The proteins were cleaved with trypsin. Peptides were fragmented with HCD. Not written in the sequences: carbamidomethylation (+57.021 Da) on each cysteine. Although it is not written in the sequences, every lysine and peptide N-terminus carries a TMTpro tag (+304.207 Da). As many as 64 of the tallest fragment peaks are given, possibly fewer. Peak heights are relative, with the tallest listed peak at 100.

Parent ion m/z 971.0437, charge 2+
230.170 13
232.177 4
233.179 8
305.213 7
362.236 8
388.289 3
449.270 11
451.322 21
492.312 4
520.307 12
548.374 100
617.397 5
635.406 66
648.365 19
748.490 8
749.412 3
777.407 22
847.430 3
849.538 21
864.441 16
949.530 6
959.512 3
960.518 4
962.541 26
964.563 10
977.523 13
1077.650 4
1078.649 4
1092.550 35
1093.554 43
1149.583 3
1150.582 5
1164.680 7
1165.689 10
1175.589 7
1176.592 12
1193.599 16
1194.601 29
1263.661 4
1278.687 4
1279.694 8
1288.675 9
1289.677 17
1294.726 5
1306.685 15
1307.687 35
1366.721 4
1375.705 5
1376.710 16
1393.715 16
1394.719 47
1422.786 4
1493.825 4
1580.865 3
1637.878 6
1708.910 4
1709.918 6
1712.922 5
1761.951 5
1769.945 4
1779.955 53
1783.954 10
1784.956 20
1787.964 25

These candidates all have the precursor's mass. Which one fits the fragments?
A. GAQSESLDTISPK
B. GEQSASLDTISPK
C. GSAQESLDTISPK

Best fit: C

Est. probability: 0.99
Annotation:
305.213	whole tag
362.236	b1
449.270	b2
451.322	y1
492.312	a3
520.307	b3
548.374	y2
617.397	y3-H2O
635.406	y3
648.365	b4
748.490	y4
749.412	a5
777.407	b5
849.538	y5
864.441	b6
949.530	a7
959.512	b7-H2O
960.518	b7-H2O 13C
964.563	y6
977.523	b7
1077.650	y7
1078.649	y7 13C
1092.550	b8
1093.554	b8 13C
1164.680	y8
1165.689	y8 13C
1175.589	b9-H2O
1193.599	b9
1278.687	a10
1288.675	b10-H2O
1306.685	b10
1375.705	b11-H2O
1393.715	b11